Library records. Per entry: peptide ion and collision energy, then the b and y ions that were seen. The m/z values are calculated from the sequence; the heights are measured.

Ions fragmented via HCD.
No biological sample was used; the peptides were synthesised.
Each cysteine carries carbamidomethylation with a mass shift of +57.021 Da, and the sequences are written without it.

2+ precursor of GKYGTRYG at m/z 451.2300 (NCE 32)
716.34 999 = y6
553.27 440 = y5
496.25 40 = y4
422.72 20 = y7 2+
395.20 10 = y3
349.19 60 = b3
239.10 10 = y2
186.12 220 = b2

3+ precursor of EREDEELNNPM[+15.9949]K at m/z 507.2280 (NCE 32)
1129.48 20 = b9
1015.43 50 = b8
901.39 120 = b7
861.41 30 = y7
788.31 999 = b6
732.37 150 = y6
659.26 480 = b5
619.29 460 = y5
565.24 20 = b9 2+
530.22 320 = b4
505.24 230 = y4
415.19 20 = b3
394.66 30 = b6 2+
391.20 709 = y3
366.69 20 = y6 2+
330.14 20 = b5 2+
294.15 90 = y2
286.15 40 = b2
253.13 10 = y4 2+
147.11 90 = y1

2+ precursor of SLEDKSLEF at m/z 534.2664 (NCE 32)
902.45 120 = b8
867.41 599 = y7
773.40 90 = b7
738.37 240 = y6
660.32 100 = b6
623.34 100 = y5
573.29 350 = b5
445.19 70 = b4
330.17 120 = b3
295.13 30 = y2
201.12 599 = b2
166.09 999 = y1

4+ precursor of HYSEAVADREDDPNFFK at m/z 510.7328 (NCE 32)
767.37 20 = y6
726.84 250 = y12 2+
694.79 130 = b12 2+
687.31 100 = b6
677.31 999 = y11 2+
652.35 579 = y5
641.79 140 = y10 2+
588.24 839 = b5
584.28 90 = y9 2+
555.29 60 = y4
517.20 470 = b4
441.25 130 = y3
388.16 80 = b3
326.68 110 = y5 2+
301.13 430 = b2
294.18 220 = y2
147.11 210 = y1